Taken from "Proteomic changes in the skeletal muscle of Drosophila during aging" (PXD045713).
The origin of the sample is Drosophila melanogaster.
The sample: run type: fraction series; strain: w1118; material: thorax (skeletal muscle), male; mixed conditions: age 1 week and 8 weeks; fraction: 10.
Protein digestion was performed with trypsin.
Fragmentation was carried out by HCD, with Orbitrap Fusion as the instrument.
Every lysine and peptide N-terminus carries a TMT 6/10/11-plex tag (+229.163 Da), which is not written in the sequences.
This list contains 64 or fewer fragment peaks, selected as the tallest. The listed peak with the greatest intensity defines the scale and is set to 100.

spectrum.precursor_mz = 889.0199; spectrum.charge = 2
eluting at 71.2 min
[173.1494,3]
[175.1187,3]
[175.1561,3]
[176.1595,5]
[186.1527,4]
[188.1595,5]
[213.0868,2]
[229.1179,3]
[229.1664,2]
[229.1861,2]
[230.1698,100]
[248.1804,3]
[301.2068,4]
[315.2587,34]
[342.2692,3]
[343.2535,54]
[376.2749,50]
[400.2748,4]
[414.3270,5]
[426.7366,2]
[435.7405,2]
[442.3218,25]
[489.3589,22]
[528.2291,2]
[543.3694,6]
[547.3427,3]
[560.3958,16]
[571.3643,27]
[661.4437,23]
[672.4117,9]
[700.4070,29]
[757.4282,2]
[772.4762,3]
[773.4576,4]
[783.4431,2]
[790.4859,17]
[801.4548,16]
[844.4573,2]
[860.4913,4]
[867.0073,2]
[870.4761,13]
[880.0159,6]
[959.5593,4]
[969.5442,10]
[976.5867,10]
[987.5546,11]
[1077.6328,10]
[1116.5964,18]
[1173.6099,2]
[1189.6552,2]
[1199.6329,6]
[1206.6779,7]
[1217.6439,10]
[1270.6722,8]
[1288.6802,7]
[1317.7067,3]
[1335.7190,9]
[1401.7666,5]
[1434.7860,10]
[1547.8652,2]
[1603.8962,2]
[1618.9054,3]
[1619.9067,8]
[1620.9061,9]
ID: IVEETSVETAIK
P(correct): 99%
Mods: only the fixed ones | Molecular formula: C73[13C]8H139N15[15N]2O26 | Mass error: -1.9 ppm | Share of listed intensity explained: 87% | Backbone bonds with an ion: 10 of 11 | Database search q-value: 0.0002 | From protein: Titin (sls, Q9I7U4) | Location: 15511-15522 | Precursor neutral mass: 1776.025 Da | Order not fixed by the main ion series: S6-V7
Marked peaks:
376.2749	y1
489.3589	y2
560.3958	y3
661.4437	y4
790.4859	y5
976.5867	y7
1077.6328	y8
1206.6779	y9
1335.7190	y10
1434.7860	y11
343.2535	b1
442.3218	b2
571.3643	b3
700.4070	b4
801.4548	b5
987.5546	b7
1116.5964	b8
1217.6439	b9
1288.6802	b10
1401.7666	b11
772.4762	y5-H2O
773.4576	y5-NH3
959.5593	y7-NH3
1189.6552	y9-NH3
1317.7067	y10-H2O
783.4431	b5-H2O
870.4761	b6-H2O
969.5442	b7-H2O
1199.6329	b9-H2O
1270.6722	b10-H2O
315.2587	a1
414.3270	a2
543.3694	a3
672.4117	a4
880.0159	prec-H2O(2+)
229.1179	int VE
230.1698	whole tag